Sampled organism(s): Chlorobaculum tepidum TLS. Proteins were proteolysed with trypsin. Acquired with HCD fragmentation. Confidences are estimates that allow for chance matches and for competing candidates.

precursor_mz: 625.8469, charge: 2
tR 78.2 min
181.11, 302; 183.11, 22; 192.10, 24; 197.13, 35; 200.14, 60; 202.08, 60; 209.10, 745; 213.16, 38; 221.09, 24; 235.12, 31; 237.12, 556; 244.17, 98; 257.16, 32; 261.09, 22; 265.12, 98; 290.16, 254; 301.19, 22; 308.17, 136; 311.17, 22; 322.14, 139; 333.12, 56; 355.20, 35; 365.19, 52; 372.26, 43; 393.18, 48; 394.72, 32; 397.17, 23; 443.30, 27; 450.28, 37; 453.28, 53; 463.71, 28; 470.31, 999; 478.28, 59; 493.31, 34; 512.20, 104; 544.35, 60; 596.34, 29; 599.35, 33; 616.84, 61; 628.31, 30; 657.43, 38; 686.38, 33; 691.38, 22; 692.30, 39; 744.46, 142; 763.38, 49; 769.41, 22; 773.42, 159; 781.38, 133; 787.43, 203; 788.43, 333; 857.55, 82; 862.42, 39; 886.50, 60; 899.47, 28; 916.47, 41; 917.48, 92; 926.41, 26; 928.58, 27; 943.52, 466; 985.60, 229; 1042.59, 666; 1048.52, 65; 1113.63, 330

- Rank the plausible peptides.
  HAVGLSTDPVVR
Match confidence: 0.99

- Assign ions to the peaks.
  y4: 470.31
b2: 209.10
y10: 1042.59
y9: 943.52
y11: 1113.63
a2: 181.11
b3-18: 290.16
y7: 773.42
b3: 308.17
b8: 781.38
p-18^2: 616.84
y8: 886.50
b5: 478.28
y4-17: 453.28
b4: 365.19
b8-18: 763.38
a5: 450.28
internal PV: 197.13
y6: 686.38
y2-17: 257.16

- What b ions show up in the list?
  b2, b3, b4, b5 and b8.

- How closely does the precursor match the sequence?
  Calculated m/z: 625.8462; error: +1.1 ppm.

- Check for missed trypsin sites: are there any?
  No, none.